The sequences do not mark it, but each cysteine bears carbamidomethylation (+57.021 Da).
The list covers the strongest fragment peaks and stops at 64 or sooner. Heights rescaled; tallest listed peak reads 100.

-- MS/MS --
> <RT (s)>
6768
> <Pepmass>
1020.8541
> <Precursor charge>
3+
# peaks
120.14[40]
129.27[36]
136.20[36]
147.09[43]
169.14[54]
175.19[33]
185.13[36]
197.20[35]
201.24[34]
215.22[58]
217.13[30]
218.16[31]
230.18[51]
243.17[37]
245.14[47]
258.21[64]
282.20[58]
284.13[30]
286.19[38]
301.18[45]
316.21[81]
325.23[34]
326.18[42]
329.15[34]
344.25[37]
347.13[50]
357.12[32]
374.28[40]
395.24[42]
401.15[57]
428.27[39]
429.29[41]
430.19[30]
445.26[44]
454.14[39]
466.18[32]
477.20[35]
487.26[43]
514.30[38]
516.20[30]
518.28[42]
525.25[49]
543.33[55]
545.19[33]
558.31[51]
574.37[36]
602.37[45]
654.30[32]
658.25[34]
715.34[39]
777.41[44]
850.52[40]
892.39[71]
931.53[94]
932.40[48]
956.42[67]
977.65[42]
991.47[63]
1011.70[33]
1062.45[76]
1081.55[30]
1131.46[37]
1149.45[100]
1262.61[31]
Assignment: GPGGGYLLGKDAGSIAVGEVISAVDESVDATR
Certainty: high
Mods: none
Bond coverage: 12 of 31
Precursor neutral mass: 3059.540 Da
Order not shown by the fragments: G1-G5, Y6-L7, G9-E19, E26-D29, A30-T31
Annotation: 1149.45 is y11+, 1062.45 is y10+, 892.39 is y8+, 956.42 is b21++, 991.47 is y9+, 347.13 is y3+, 602.37 is b7+, 777.41 is y7+, 326.18 is b5+, 850.52 is b19++, 715.34 is b8+, 136.20 is imm. Y, 175.19 is y1+, 1262.61 is y12+

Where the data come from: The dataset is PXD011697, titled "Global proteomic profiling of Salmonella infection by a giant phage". Species of origin: Salmonella phage SPN3US. Digestion: trypsin. MS instrument: Orbitrap Fusion Lumos. The fragment scans are low resolution (about ±0.5 m/z).